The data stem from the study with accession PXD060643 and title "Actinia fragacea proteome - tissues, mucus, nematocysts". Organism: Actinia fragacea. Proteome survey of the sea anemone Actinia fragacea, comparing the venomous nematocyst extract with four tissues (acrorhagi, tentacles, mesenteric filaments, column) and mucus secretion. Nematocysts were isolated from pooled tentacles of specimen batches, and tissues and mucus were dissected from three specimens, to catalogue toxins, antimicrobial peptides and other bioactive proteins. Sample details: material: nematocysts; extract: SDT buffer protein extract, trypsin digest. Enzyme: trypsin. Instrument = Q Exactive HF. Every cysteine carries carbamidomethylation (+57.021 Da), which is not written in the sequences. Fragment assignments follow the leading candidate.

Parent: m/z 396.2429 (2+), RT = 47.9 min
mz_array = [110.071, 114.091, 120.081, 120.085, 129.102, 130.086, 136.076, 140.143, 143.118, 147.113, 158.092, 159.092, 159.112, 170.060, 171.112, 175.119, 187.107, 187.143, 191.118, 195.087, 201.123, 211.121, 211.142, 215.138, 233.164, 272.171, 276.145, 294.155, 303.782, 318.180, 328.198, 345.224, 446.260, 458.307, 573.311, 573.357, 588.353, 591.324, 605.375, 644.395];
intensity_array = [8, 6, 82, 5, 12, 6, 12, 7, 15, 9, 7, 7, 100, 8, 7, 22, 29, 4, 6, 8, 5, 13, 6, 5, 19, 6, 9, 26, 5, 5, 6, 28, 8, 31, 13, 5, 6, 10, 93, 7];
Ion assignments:
y1	175.119
y3	345.224
y4	458.307
y5	605.375
b2	187.107
y1-17	158.092
y3-17	328.198
y5-17	588.353
a2	159.112
int LG-28	143.118
int LG	171.112
int FLG	318.180
immonium F	120.081
Peptide: SVFLGLR
Confidence: very likely
Chemical formula: C37H62N10O9
Calculated monoisotopic mass: 790.4701 Da
Share of listed intensity explained: 65%
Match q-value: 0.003